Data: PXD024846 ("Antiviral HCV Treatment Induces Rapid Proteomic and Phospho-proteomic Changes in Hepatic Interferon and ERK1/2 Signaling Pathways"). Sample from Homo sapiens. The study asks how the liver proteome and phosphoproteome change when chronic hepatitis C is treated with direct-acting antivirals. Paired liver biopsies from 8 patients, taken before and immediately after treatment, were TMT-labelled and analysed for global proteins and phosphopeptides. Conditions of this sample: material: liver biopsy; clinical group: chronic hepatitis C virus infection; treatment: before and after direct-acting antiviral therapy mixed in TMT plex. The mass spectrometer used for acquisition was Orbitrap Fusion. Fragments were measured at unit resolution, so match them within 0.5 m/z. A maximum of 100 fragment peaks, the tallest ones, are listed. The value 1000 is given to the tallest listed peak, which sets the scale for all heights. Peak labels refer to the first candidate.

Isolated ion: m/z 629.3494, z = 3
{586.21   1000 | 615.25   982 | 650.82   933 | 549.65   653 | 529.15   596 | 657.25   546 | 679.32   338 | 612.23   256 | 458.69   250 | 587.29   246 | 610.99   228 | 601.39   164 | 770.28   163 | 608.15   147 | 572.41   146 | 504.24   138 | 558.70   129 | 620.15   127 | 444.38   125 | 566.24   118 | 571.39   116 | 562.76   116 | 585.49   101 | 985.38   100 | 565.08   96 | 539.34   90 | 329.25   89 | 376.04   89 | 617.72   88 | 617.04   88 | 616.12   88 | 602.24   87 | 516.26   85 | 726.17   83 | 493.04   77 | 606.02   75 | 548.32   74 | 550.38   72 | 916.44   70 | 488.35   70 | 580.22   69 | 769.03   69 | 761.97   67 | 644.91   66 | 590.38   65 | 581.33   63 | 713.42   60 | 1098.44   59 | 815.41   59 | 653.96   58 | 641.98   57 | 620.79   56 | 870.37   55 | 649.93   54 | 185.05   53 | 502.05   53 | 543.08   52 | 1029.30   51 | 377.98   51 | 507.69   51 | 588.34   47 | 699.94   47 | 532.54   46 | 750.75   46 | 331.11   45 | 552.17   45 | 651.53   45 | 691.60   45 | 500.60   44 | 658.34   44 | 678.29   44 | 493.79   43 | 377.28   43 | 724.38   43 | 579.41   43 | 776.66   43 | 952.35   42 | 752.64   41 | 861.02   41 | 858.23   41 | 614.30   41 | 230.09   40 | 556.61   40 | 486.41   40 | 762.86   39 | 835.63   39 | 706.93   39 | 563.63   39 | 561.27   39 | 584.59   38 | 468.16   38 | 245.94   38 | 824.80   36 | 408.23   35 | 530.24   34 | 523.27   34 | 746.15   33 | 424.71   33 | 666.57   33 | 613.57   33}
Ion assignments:
mz,ion
245.94,y2
529.15,y5
586.21,y6
657.25,y7
770.28,y8
539.34,b3
916.44,b6
458.69,b6²⁺
558.70,b8²⁺
615.25,b9²⁺
650.82,b10²⁺
679.32,b11²⁺
408.23,b2-H2O
985.38,b7-H2O
549.65,b8-H2O²⁺
566.24,b9-H3PO4²⁺
329.25,b1 or y7²⁺
530.24,y5 M+1
587.29,y6 M+1
658.34,y7 M+1
Sequence: (+229.16)-VPLS(+79.97)PLSLLAGPADAR (confidence 98%)
Modifications: a TMT 6/10/11-plex tag on the N-terminus and phosphorylation on S4; Formula: C79[13C]4H142N20[15N]O26P; Calculated monoisotopic mass: 1885.0277 Da; Error: -0.7 ppm; Share of listed intensity explained: 55%; Source protein: CREB-regulated transcription coactivator 2 (CRTC2, Q53ET0); Location: 430-445; Observed mass: 1885.026 Da